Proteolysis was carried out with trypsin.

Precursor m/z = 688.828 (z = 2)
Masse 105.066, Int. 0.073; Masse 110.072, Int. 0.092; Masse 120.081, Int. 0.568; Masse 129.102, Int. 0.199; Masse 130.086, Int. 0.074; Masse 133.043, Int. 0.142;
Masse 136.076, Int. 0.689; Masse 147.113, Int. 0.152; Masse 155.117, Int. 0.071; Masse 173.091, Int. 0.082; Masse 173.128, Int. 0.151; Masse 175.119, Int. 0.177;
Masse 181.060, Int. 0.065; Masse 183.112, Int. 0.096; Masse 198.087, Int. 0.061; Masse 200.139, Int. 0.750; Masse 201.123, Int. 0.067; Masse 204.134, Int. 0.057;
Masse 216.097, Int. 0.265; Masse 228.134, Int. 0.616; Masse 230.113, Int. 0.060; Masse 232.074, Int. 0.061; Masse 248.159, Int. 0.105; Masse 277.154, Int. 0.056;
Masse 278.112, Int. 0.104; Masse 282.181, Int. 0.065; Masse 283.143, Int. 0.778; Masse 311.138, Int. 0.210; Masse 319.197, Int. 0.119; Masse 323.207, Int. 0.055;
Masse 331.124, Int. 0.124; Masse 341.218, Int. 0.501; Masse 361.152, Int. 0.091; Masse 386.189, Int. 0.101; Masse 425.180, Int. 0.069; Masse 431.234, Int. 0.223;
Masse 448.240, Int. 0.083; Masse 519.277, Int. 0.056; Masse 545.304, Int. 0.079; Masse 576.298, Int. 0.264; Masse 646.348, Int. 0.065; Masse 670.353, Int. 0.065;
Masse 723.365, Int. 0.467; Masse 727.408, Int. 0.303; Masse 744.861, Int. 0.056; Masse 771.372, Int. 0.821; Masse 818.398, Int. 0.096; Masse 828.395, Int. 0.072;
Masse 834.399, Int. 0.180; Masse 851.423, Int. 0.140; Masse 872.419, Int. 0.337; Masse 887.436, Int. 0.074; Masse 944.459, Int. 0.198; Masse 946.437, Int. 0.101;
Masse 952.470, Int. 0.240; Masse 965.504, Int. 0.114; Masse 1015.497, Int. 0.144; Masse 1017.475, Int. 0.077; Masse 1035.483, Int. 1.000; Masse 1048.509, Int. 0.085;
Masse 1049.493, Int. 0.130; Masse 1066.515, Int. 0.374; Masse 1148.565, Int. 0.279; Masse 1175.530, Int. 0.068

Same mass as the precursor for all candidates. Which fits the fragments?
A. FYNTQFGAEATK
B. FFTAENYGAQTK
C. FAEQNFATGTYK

FYNTQFGAEATK, labeled A. Matches (b and y ions) = 12 for A, 2 for B and 1 for C.

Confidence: very high
Fragment assignments:
y1: 147.11
y2: 248.16
y3: 319.20
y4: 448.24
y5: 519.28
y6: 576.30
y7: 723.37
y8: 851.42
y9: 952.47
y10: 1066.52
b2: 311.14
b3: 425.18
y1-H2O: 129.10
y1-NH3: 130.09
y8-NH3: 834.40
y10-H2O: 1048.51
y10-NH3: 1049.49
a2: 283.14
imm. F: 120.08
imm. Y: 136.08